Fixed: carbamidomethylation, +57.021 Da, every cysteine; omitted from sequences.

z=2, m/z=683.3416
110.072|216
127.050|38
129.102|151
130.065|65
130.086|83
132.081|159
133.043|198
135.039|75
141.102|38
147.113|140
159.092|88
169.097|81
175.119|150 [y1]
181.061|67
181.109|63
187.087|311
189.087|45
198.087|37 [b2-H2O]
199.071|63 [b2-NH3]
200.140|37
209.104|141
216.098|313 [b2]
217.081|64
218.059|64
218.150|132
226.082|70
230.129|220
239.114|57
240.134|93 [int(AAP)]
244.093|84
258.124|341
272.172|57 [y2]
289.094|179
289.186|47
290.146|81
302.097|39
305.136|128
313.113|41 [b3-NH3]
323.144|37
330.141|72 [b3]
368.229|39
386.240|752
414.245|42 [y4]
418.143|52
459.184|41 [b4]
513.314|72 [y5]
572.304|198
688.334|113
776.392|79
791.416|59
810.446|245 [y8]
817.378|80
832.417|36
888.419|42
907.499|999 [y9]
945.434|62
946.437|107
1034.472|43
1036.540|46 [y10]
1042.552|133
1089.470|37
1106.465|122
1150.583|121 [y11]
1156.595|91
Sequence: SQNEPPAEVAAPR
Probability correct: 99%
Elemental formula: C57H92N18O21; Calculated monoisotopic mass: 1364.6684 Da; Error: +0.2 ppm; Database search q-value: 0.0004; Observed mass: 1364.669 Da; Order not shown by the fragments: S1-Q2, P6-E8

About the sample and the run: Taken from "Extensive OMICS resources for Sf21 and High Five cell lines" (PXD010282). The study covers Spodoptera frugiperda and Trichoplusia ni. Sample details: strain: Sf21; material: cells; extract: tryptic peptides, high pH reversed-phase prefractionated; method: MaxQuant Andromeda peak list, HCD FTMS. Protease: trypsin. Peaks come from MaxQuant's processed lists, in which most multiply charged fragments are given as 1+.